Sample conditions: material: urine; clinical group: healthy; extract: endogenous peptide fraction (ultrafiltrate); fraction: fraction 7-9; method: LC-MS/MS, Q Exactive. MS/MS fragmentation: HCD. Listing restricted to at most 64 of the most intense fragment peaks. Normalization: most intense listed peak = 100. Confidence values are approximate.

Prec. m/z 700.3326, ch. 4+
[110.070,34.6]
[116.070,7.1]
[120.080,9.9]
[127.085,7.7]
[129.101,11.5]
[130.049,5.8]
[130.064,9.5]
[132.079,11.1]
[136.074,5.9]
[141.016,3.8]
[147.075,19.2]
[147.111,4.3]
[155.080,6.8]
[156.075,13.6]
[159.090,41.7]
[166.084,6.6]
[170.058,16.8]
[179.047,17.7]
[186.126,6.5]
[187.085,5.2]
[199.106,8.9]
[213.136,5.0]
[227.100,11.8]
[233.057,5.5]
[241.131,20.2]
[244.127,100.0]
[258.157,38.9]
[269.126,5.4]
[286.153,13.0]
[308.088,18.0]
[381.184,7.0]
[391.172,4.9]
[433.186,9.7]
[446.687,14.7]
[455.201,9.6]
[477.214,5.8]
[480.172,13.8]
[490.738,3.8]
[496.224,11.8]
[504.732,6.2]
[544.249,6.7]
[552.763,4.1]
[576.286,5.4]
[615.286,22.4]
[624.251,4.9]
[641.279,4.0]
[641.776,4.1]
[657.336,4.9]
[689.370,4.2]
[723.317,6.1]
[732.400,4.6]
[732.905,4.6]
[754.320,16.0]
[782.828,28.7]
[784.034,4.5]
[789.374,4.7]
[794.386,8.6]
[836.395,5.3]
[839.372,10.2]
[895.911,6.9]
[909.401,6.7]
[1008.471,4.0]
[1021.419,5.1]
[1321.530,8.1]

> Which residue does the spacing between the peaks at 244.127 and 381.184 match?
The difference is 137.057, which corresponds to histidine (H), residue mass 137.059.

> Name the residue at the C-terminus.
Glutamine, Q.

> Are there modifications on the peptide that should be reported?
Yes - oxidation on M3.

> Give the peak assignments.
imm H: 110.070
internal-GP-CO: 127.085
y1-NH3: 130.049
imm Y: 136.074
y1: 147.075
internal-GP: 155.080
imm W: 159.090
y2-NH3: 227.100
y2: 244.127
a2: 258.157
b2: 286.153
y3: 381.184
b6²⁺: 391.172
b3: 433.186
b7-NH3²⁺: 446.687
b7²⁺: 455.201
internal-PNHQ: 477.214
b8-NH3²⁺: 496.224
b8²⁺: 504.732
y4: 544.249
b9-NH3²⁺: 552.763
internal-PNHQV: 576.286
y10²⁺: 641.279
y10²⁺ M+1: 641.776
y5: 657.336
internal-PNHQVL: 689.370
y12²⁺: 754.320
y13²⁺: 782.828
y20³⁺: 789.374
y6: 794.386
y14²⁺: 839.372
y15²⁺: 895.911
b7: 909.401
b8: 1008.471

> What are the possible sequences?
WVM(ox)PNHQVLLGPEEDQDHIYHPQ
P(correct): 99%

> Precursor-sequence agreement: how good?
Theory gives m/z 700.3302; the error is then +3.4 ppm.